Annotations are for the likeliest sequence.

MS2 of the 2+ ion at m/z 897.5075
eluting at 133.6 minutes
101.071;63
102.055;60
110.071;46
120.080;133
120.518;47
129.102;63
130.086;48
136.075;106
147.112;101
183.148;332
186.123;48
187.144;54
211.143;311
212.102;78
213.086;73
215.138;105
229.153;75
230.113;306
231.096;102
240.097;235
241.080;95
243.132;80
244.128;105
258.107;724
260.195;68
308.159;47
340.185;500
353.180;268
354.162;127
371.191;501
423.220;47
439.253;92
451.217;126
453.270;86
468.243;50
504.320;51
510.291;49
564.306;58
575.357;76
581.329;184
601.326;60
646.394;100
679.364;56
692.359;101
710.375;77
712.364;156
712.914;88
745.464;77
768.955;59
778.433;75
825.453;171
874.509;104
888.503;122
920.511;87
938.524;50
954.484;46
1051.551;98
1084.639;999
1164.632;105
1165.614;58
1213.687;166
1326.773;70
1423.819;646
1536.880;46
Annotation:
y1 +K: 147.11
y2 +I: 260.20
y4 +ML: 504.32
y5 +A: 575.36
y6 +A: 646.39
y7 +V: 745.46
y8 +E: 874.51
y10 +PI: 1084.64
y11 +E: 1213.69
y12 +L: 1326.77
y13 +P: 1423.82
y14 +L: 1536.88
y14^2+: 768.96
b2 +QE: 258.11
b3 +L: 371.19
b4 +P: 468.24
b5 +L: 581.33
b6 +E: 710.38
b8 +PI: 920.51
y1-H2O: 129.10
y1-NH3: 130.09
b2-H2O: 240.10
b2-NH3: 241.08
b3-H2O: 353.18
b3-NH3: 354.16
b4-NH3: 451.22
b5-NH3: 564.31
b6-H2O: 692.36
a1: 101.07
a2: 230.11
parent-H2O^2+: 888.50
int(LP-CO): 183.15
int(LP): 211.14
int(EL-CO): 215.14
int(EL): 243.13
int(ELP): 340.19
int(PIEV): 439.25
int(ELPL): 453.27
int(PIEVA): 510.29
int(PLEPIE): 679.36
imm. E: 102.06
Interpretation: QELPLEPIEVAAMLIK, very high
Chemical formula: C82H140N18O24S
Monoisotopic mass: 1793.0009 Da
Precursor error: -0.2 ppm
Explained intensity: 80%
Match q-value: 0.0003
Protein match: Phage protein (GXM18_17845, A0ABX6JAP7)
Location: 84-99
Precursor neutral mass: 1793.000 Da

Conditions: Origin (species): Blautia producta ATCC 27340 = DSM 2950. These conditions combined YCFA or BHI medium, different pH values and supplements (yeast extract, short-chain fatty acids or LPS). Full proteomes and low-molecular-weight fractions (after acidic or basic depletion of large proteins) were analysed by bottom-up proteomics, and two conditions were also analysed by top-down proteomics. The sample was digested using trypsin. The technique used to fragment the peptides was HCD.